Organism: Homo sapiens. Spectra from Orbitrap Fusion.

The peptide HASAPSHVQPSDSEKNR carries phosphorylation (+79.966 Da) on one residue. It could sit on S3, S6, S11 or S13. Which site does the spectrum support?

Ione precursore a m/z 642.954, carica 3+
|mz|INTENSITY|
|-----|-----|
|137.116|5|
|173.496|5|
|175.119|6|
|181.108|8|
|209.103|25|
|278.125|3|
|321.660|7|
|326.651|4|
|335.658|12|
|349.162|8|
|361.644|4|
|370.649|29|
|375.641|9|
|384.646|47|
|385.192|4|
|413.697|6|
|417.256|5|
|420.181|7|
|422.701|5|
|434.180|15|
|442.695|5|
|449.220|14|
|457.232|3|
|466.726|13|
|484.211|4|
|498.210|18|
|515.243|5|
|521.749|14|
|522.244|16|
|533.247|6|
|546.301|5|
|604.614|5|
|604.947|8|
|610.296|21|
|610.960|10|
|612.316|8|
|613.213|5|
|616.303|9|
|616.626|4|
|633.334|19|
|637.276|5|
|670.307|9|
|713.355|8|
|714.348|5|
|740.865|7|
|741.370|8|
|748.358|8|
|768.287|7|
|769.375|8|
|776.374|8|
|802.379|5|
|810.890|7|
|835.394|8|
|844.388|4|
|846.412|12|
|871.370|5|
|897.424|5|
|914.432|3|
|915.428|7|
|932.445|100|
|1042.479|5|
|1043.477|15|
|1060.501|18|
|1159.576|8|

The modification lies on S3, hence HAS[+79.9663]APSHVQPSDSEKNR. Modification at S3 explains y13++ at 740.865 and y14++ at 776.374; modification at S6 does not. The signal assigned to b7++ at 384.646, y8 at 932.445 and y9 at 1060.501 is compatible with S3 and not with S11. Ion evidence (b7++ at 384.646, y5 at 633.334 and y8 at 932.445) fits S3, not S13.

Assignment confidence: 98%
Ion assignments:
y1: 175.12
y3: 417.26
y4: 546.30
y5: 633.33
y6: 748.36
y7: 835.39
y8: 932.45
y8++: 466.73
y9: 1060.50
y10: 1159.58
y13++: 740.87
y14++: 776.37
b2: 209.10
b7: 768.29
b7++: 384.65
b8++: 434.18
b9++: 498.21
y5-NH3: 616.30
y8-H2O: 914.43
y8-NH3: 915.43
y9-H2O: 1042.48
y9-NH3: 1043.48
y9-H2O++: 521.75
y9-NH3++: 522.24
y15-H3PO4++: 810.89
y16-H3PO4++: 846.41
b3-H3PO4: 278.13
b4-H3PO4: 349.16
b6-H3PO4: 533.25
b6-H2O: 613.21
b7-H3PO4: 670.31
b7-H3PO4++: 335.66
b7-H2O++: 375.64
b8-H3PO4: 769.38
b8-H3PO4++: 385.19
b9-H3PO4: 897.42
b9-H3PO4++: 449.22
a2: 181.11
precursor-H3PO4+++: 610.30
precursor-NH3+++: 637.28
y13++ iso1: 741.37